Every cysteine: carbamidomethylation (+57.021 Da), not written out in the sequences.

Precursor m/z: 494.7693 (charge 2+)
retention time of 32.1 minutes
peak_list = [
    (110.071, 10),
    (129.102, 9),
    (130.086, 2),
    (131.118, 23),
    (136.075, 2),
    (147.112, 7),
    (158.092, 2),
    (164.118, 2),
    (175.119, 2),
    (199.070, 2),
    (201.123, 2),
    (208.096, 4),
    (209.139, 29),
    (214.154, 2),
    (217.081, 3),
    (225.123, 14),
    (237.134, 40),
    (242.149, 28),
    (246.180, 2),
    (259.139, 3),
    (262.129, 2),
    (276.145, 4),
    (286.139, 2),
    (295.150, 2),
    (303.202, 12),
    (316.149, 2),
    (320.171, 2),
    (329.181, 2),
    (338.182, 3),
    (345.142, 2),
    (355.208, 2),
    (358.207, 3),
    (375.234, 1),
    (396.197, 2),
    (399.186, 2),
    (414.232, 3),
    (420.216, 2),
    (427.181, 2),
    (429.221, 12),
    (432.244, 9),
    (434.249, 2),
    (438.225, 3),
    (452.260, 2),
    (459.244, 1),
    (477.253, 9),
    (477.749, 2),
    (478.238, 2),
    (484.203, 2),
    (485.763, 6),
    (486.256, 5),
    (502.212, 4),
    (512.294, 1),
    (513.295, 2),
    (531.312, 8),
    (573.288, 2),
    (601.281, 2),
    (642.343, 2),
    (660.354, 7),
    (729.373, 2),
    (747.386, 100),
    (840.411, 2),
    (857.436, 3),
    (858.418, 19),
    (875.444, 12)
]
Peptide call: LQSEVEGVK, probability 99%
PTMs: none
Elemental formula: C42H73N11O16
Calculated mass: 987.5237 Da
Share of listed intensity explained: 61%
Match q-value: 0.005
Specificity: one end was not made by the enzyme
Residues whose order the peaks leave open: none
What each peak is: y7 (747.39) | b2 (242.15) | y8-NH3 (858.42) | b2-NH3 (225.12) | y8 (875.44) | y3 (303.20) | y8-H2O 2+ (429.22) | y4 (432.24) | y1-H2O (129.10) | y5 (531.31) | y1 (147.11) | y6 (660.35) | parent-H2O 2+ (485.76) | parent-NH3 2+ (486.26) | y8 2+ (438.23) | y8-H2O (857.44) | y4-H2O (414.23) | internal-SE (217.08) | internal-VEG (286.14) | a2 (214.15) | internal-SEV (316.15) | y7-H2O (729.37) | b3 (329.18) | y2 (246.18) | internal-SE-H2O (199.07) | y1-NH3 (130.09) | internal-QSE (345.14) | y6-H2O (642.34)

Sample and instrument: The sample analysed here came from Homo sapiens. Proteolysis: trypsin. Mass spectrometer: LTQ Orbitrap. Fragmentation method: HCD.